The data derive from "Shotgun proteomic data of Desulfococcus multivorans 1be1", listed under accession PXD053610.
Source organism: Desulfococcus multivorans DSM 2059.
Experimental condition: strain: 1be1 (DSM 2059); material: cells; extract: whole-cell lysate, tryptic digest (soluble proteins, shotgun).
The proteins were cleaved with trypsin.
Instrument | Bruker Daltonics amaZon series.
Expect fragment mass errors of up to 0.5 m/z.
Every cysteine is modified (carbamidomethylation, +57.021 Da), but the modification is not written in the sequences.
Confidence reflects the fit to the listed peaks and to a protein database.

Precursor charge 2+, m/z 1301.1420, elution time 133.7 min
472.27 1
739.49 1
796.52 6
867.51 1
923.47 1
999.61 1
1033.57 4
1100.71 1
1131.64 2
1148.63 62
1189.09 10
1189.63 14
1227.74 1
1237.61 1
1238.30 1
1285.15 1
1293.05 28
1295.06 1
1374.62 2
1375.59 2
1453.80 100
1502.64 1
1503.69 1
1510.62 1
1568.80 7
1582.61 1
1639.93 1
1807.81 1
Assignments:
* 739.49 = y7
* 796.52 = y8 +G
* 867.51 = y9 +A
* 1453.80 = y14
* 1568.80 = y15 +D
* 1033.57 = b9
* 1148.63 = b10 +D
* 1374.62 = b12 +PE
* 1293.05 = p-NH3²⁺
* 1375.59 = b12 M+1
Leading candidate: KPVTEEMFADPEQTMAGPVASPLR - 90%
Modified residues: none
Share of listed intensity explained: 83%
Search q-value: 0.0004
Source protein: propanoyl-CoA C-acyltransferase (dsmv_3735, S7VE61)
Position in protein: 184-207
Precursor neutral mass: 2600.269 Da